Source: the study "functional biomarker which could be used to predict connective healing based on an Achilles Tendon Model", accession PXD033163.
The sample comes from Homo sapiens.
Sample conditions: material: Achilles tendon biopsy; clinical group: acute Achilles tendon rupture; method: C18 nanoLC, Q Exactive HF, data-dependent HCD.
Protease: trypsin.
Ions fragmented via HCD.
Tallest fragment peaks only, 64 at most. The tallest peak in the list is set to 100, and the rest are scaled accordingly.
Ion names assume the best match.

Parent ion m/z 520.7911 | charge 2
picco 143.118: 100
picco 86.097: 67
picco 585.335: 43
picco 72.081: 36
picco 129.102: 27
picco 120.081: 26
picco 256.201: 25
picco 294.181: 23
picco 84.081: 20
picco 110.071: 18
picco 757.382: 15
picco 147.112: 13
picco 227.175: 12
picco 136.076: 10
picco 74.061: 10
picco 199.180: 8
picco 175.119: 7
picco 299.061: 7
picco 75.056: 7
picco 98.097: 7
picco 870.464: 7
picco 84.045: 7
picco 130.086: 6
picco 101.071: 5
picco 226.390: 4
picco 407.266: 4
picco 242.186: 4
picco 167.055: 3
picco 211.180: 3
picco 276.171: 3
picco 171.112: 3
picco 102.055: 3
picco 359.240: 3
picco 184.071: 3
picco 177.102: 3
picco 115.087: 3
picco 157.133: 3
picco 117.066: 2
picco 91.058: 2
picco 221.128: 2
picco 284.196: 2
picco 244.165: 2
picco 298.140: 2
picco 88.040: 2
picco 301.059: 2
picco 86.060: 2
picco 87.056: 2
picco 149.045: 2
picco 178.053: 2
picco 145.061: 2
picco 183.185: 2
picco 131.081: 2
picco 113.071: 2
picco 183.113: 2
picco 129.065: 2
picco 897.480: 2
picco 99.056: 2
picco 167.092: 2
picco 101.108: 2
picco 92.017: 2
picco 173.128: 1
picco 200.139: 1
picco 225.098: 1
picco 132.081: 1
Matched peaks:
175.119	y1+
359.240	y3+
585.335	y5+
757.382	y7+
870.464	y8+
171.112	b1+
284.196	b2+
143.118	a1+
256.201	a2+
298.140	internal PEA
84.045	E-H2O immonium
86.097	L/I immonium
88.040	D immonium
102.055	E immonium
Best candidate: [+57.0215]-ILGDPEALR
ID confidence: high, 90%
Modified residues: carbamidomethylation on the N-terminus | Elemental formula: C45H77N13O15 | Calculated monoisotopic mass: 1039.5662 Da | Mass error: +1.4 ppm | Organism: Homo sapiens | Residues whose order the peaks leave open: G3-D4, P5-E6, A7-L8